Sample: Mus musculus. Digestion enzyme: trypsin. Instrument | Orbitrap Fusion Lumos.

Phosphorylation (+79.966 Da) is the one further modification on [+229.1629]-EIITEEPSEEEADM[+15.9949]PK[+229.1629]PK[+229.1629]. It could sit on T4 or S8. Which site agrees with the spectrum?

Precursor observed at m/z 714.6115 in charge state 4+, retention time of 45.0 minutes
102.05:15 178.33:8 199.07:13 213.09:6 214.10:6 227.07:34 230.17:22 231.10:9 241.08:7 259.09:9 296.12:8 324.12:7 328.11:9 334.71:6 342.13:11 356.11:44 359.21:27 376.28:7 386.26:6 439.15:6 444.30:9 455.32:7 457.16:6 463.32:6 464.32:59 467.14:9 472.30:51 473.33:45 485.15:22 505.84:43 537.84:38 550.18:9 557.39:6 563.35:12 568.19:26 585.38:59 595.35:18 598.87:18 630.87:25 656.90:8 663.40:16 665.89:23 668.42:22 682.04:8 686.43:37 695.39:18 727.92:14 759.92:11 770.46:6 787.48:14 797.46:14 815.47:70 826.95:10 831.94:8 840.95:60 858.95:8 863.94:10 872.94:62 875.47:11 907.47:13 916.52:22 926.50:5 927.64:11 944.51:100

Looking at b4 at 686.43, b5 at 815.47 and b6 at 944.51, the match is with S8, not with T4. Site assignment: S8 ([+229.1629]-EIITEEPS[+79.9663]EEEADM[+15.9949]PK[+229.1629]PK[+229.1629]).

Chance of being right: 99%
Marked peaks:
376.28,y1
473.33,y2
927.64,y4
464.32,y4(2+)
537.84,y5(2+)
595.35,y6(2+)
630.87,y7(2+)
695.39,y8(2+)
759.92,y9(2+)
359.21,b1
472.30,b2
585.38,b3
686.43,b4
815.47,b5
944.51,b6
455.32,y2-18
505.84,y5-64(2+)
563.35,y6-64(2+)
598.87,y7-64(2+)
663.40,y8-64(2+)
727.92,y9-64(2+)
858.95,y11-98(2+)
907.47,y12-98(2+)
668.42,b4-18
797.46,b5-18
926.50,b6-18
444.30,a2
557.39,a3
787.48,a5
916.52,a6
213.09,internal-TE-18
231.10,internal-TE
241.08,internal-EE-18
259.09,internal-EE
102.05,immonium E
230.17,tag ion